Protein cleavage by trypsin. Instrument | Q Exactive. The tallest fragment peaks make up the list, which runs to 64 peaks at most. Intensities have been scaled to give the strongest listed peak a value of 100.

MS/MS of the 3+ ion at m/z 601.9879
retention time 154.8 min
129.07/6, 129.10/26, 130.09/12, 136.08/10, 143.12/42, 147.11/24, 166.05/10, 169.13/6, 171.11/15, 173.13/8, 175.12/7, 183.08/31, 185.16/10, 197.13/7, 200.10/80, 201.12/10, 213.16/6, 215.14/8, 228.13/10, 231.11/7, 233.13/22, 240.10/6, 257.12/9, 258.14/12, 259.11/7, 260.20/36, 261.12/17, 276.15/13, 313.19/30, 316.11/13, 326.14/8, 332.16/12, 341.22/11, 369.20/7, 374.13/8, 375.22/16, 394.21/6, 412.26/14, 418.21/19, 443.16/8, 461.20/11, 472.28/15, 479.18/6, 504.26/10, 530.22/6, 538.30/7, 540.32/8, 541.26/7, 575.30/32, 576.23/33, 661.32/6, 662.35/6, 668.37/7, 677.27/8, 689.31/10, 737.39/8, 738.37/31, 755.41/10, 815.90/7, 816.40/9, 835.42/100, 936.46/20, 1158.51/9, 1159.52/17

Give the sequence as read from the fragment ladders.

Charge 3+ and m/z 601.9879 put the neutral mass of the precursor at 1802.942 Da.

Reading from the C-terminal end, the y series starts at water plus a proton (19.018):
y1 147.11: +128.09 = K
y2 260.20: +113.09 = L/I
y3 375.22: +115.02 = D
y4 504.26: +129.04 = E
y5 575.30: +71.04 = A
y6 738.37: +163.07 = Y
y7 835.42: +97.05 = P
y8 936.46: +101.04 = T
From the last y ion up to MH+: 867.49 = an unresolved gap

Starting from a proton (1.007), the b series reads from the N-terminus:
b2 200.10: +199.09 = a gap, perhaps A + Q
b3 313.19: +113.09 = L/I
b4 412.26: +99.07 = V
b6 668.37: +256.11 = tentatively Q + Q
b7 755.41: +87.04 = S

From b 755.41, y 936.46 and the neutral mass: 113.09 = L/I

The steps fix [gap 199.09]LV[gap 256.11]SLTPYAEDLK, where a mass stands for residues that they leave open. Mass does not tell L from I, so L stands for either.

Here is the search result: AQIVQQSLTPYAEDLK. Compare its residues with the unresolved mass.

- AQ: calculated 199.096, observed 199.09
- QQ: calculated 256.117, observed 256.11
Total: 1802.941 Da calculated, 1802.942 Da from the precursor.

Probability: 99%
Marked peaks: 147.11 [y1], 260.20 [y2], 375.22 [y3], 504.26 [y4], 575.30 [y5], 738.37 [y6], 835.42 [y7], 418.21 [y7^2], 936.46 [y8], 200.10 [b2], 313.19 [b3], 412.26 [b4], 668.37 [b6], 755.41 [b7], 129.10 [y1-18], 130.09 [y1-17], 183.08 [b2-17], 737.39 [b7-18], 173.13 [int(SL-28)], 185.16 [int(IV-28)], 197.13 [int(LT-18)], 201.12 [int(SL)], 213.16 [int(IV)], 215.14 [int(LT)], 228.13 [int(VQ)], 233.13 [int(PY-28)], 257.12 [int(QQ)], 261.12 [int(PY)], 316.11 [int(AED)], 332.16 [int(PYA)], 341.22 [int(QIV)], 461.20 [int(PYAE)], 479.18 [int(YAED)], 576.23 [int(PYAED)], 689.31 [int(PYAEDL)], 136.08 [imm. Y]